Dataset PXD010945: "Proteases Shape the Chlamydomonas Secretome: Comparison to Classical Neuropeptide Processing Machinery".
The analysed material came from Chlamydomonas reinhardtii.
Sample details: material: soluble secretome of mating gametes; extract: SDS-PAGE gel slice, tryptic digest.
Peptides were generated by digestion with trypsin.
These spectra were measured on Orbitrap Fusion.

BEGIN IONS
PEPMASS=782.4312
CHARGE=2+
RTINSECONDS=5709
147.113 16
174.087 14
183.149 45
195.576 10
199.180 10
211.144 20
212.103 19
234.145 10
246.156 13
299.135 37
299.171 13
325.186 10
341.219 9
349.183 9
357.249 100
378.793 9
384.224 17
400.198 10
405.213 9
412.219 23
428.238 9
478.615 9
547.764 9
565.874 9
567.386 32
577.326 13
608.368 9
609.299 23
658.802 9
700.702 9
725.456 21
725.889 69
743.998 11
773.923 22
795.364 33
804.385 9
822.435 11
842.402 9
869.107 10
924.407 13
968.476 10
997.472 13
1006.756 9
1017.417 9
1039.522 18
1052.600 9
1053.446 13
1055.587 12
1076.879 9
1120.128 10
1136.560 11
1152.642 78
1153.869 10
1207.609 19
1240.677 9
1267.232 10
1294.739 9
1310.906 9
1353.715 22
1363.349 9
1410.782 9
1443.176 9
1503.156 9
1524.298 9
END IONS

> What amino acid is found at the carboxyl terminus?
It is lysine (K).

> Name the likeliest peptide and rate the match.
  LPNSPSGWSAPLPIK 99%

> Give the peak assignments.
[(147.113, "y1"), (357.249, "y3"), (567.386, "y5"), (725.456, "y7"), (1055.587, "y10"), (1152.642, "y11"), (1353.715, "y13"), (725.889, "y14++"), (211.144, "b2"), (325.186, "b3"), (412.219, "b4"), (997.472, "b10"), (1207.609, "b12"), (183.149, "a2"), (384.224, "a4"), (773.923, "p-NH3++"), (212.103, "internal PN"), (299.135, "internal PNS")]